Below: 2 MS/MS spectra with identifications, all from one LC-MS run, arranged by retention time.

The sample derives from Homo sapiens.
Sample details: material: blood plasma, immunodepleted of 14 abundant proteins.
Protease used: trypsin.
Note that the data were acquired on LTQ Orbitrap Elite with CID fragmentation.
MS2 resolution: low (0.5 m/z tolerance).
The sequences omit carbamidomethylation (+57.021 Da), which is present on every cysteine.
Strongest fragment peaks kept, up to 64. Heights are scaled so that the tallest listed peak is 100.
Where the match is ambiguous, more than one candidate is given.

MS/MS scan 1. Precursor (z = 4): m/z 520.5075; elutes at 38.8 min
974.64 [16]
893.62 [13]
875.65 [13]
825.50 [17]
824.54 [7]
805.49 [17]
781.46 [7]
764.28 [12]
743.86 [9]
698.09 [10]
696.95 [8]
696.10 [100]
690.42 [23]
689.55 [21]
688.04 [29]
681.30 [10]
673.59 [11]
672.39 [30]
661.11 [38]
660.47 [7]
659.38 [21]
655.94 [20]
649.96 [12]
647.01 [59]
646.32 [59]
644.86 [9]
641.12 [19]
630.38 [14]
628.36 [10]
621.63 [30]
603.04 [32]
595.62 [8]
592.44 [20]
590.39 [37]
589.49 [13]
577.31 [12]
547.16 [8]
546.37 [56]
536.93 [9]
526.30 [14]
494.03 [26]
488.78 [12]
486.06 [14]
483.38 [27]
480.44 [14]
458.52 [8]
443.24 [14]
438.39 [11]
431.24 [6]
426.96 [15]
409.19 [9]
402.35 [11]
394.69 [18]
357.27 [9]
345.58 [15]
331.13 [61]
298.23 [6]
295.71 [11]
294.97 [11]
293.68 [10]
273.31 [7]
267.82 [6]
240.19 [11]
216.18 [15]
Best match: DSLNEMFPSAILNGTGSPTK
Reliability: fairly high
Also possible: -
Matched intensity: 15%; Bond coverage: 5 of 19
Marked peaks:
590.39,y6
825.50,y16++
690.42,b6
603.04,b11++
824.54,b16++
630.38,y7-NH3
298.23,b3-H2O
672.39,b6-H2O
673.59,b6-H2O 13C

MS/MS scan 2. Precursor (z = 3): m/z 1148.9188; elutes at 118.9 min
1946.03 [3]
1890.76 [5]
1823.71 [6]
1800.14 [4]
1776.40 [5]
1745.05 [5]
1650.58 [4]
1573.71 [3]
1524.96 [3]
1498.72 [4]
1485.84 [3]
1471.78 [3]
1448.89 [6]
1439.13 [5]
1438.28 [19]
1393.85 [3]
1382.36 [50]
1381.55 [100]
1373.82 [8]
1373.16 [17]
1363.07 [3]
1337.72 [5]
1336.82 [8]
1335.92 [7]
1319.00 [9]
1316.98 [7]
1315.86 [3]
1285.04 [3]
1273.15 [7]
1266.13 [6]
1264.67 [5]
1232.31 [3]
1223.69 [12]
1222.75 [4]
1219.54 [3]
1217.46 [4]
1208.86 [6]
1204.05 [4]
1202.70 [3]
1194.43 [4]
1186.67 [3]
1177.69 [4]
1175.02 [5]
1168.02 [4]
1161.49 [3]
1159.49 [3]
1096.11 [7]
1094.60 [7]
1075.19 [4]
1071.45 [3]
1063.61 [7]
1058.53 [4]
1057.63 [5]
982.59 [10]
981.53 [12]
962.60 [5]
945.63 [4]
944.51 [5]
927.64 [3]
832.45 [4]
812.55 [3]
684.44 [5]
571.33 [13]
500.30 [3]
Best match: (pyro)-QLQFALPDSLTTWEIQGVGISNTGICVADTVK
Reliability: fairly high
Also possible: -
Matched intensity: 34%; Bond coverage: 7 of 31
Marked peaks:
962.60,y9
1063.61,y10 +T
1177.69,y11 +N
1264.67,y12 +S
1381.55,y26++
500.30,b4
571.33,b5 +A
684.44,b6 +L
944.51,y9-H2O
1373.16,y26-NH3++
945.63,y9-H2O 13C